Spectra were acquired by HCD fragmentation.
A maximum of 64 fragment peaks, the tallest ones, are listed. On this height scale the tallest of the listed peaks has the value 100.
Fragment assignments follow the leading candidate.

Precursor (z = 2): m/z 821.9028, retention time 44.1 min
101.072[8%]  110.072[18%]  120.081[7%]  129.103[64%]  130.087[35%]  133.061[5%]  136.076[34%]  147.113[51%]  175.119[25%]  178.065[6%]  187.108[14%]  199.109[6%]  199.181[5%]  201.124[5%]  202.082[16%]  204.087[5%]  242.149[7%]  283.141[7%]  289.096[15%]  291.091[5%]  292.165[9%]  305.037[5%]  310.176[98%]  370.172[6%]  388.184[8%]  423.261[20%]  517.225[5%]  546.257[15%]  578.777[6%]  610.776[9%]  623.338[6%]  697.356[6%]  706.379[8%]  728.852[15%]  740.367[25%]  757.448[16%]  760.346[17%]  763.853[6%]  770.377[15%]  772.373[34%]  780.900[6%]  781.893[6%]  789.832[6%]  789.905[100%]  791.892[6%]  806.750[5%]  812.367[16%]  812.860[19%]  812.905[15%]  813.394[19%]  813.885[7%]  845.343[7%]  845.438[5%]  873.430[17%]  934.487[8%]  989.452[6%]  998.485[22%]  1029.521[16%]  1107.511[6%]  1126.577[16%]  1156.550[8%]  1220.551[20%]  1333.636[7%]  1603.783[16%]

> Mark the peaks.
147.113  y1 +K
310.176  y2 +Y
423.261  y3 +I
623.338  y5 +AE
770.377  y6 +M[Oxidation]
998.485  y8 +DI
1126.577  y9 +K
728.852  y12 2+ +NSE
772.373  y13 2+ +S
187.108  b2 +VS
388.184  b4 +NS
517.225  b5 +E
760.346  b7 +KD
873.430  b8 +I
546.257  b10 2+ +M[Oxidation]A
1220.551  b11 +E
610.776  b11 2+
1333.636  b12 +I
129.103  y1-H2O
130.087  y1-NH3
292.165  y2-H2O
706.379  y6-CH4SO
934.487  y8-CH4SO
740.367  y13-CH4SO 2+
763.853  y13-NH3 2+
283.141  b3-H2O
370.172  b4-H2O
1156.550  b11-CH4SO
845.438  a8
789.905  prec-CH4SO 2+
812.905  prec-H2O 2+
813.394  prec-NH3 2+
202.082  int(SN)
136.076  immonium Y

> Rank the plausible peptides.
- VSNSEKDIM[Oxidation]AEIYK | 99%

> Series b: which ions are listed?
b2, b4, b5, b7, b8, b10, b11 and b12.

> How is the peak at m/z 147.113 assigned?
It is y1 at m/z 147.113: the last residue (K), charge 1+.